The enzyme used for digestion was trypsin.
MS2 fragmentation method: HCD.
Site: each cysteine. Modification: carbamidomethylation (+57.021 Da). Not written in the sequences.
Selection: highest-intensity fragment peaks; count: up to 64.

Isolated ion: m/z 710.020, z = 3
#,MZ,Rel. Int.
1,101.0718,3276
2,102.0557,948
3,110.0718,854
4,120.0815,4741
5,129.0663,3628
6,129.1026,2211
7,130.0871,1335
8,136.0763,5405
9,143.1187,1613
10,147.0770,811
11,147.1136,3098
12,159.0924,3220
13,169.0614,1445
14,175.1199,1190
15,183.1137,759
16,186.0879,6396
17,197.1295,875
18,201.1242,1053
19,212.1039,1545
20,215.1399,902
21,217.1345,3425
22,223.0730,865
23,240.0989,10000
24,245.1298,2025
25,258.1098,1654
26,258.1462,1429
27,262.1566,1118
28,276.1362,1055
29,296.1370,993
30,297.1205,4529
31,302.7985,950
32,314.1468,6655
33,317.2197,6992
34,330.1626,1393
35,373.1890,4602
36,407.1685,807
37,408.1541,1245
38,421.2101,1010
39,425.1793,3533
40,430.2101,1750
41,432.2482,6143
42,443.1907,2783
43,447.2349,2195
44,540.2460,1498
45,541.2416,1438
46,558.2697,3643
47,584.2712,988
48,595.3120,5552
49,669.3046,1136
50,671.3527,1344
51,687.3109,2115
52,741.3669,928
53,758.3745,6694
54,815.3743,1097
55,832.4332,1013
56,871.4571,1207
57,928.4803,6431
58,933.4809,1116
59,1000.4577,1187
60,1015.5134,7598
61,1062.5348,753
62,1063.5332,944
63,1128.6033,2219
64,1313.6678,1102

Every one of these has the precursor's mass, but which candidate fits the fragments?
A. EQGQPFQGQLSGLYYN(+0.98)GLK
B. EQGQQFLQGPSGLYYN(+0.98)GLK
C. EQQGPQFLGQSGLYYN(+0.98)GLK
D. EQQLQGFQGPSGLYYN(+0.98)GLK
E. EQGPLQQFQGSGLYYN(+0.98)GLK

The answer is EQGQPFQGQLSGLYYN(+0.98)GLK, option A. Ion matches (b and y): 16 for A, 10 for B, 13 for C, 9 for D and 9 for E.

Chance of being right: 0.99
Ions assigned: 240.10 -> b2-H2O, 1015.51 -> y9, 317.22 -> y3, 758.37 -> y6, 314.15 -> int(QGQ), 928.48 -> y8, 186.09 -> int(QG), 432.25 -> y4, 595.31 -> y5, 136.08 -> imm(Y), 120.08 -> imm(F), 373.19 -> int(QPF), 297.12 -> b3-H2O, 558.27 -> int(PFQGQ), 425.18 -> b4-H2O, 217.13 -> int(PF-CO), 101.07 -> imm(Q), 147.11 -> y1, 443.19 -> b4, 1128.60 -> y10, 129.10 -> y1-H2O, 687.31 -> b6, 245.13 -> int(PF), 430.21 -> int(GQPF), 258.11 -> b2, 540.25 -> b5, 258.15 -> int(LSG), 671.35 -> int(PFQGQL), 130.09 -> y1-NH3, 871.46 -> y7, 1000.46 -> b9, 669.30 -> b6-H2O, 1313.67 -> y12, 815.37 -> b7, 276.14 -> int(FQ), 201.12 -> int(LS), 421.21 -> int(SGLY), 102.06 -> a1, 183.11 -> int(LS-H2O)